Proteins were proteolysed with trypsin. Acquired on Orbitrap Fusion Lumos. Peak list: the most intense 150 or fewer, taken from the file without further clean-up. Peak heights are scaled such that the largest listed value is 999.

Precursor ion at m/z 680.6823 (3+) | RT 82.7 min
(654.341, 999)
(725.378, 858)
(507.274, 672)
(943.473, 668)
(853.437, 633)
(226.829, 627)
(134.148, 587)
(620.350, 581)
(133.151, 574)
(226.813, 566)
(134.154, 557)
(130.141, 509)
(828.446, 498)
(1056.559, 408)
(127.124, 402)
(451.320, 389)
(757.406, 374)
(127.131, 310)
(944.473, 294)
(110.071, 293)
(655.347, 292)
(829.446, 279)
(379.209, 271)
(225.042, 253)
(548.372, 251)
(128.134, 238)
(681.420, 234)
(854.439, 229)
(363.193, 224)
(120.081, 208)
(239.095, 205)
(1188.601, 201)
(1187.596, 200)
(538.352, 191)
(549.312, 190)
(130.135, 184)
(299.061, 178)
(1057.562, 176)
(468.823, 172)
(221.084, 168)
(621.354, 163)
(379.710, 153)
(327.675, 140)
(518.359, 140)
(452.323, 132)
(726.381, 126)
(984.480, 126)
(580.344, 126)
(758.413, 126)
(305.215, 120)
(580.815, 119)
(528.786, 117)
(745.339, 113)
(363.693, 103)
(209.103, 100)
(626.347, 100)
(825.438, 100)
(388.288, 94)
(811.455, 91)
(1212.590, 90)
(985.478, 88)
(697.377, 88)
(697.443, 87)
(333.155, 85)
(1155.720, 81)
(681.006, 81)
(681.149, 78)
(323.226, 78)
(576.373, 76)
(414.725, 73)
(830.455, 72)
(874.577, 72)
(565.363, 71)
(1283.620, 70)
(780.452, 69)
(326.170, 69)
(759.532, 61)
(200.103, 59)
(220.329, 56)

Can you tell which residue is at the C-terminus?
R (arginine).

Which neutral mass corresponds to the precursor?
With 1.00728 as the proton mass, (m/z − 1.00728) × 3 = 2039.025 Da.

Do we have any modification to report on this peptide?
Yes, list a TMTpro tag on the N-terminus.

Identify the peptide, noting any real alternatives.
- [TMTpro]-SDFAQMLDAHANFLR (prob. 99%)

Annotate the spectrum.
549.312 [y4], 620.350 [y5], 757.406 [y6], 379.209 [y6 2+], 828.446 [y7], 414.725 [y7 2+], 943.473 [y8], 1056.559 [y9], 528.786 [y9 2+], 1187.596 [y10], 507.274 [b2], 654.341 [b3], 725.378 [b4], 853.437 [b5], 984.480 [b6], 1212.590 [b8], 1283.620 [b9], 626.347 [a3], 825.438 [a5], 200.103 [AQ internal], 209.103 [AH internal], 333.155 [ANF internal], 110.071 [immonium H], 120.081 [immonium F], 305.215 [intact tag], 127.124 [tag reporter], 127.131 [tag reporter], 128.134 [tag reporter], 130.135 [tag reporter], 130.141 [tag reporter], 133.151 [tag reporter], 134.148 [tag reporter], 134.154 [tag reporter], 379.710 [y6 2+ isotope], 621.354 [y5 isotope], 655.347 [b3 isotope], 726.381 [b4 isotope], 758.413 [y6 isotope], 829.446 [y7 isotope], 830.455 [y7 2nd isotope], 854.439 [b5 isotope], 944.473 [y8 isotope], 985.478 [b6 isotope], 1057.562 [y9 isotope], 1188.601 [y10 isotope]

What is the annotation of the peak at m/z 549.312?
The m/z 549.312 peak is y4, meaning the last 4 residues (NFLR), charge 1+.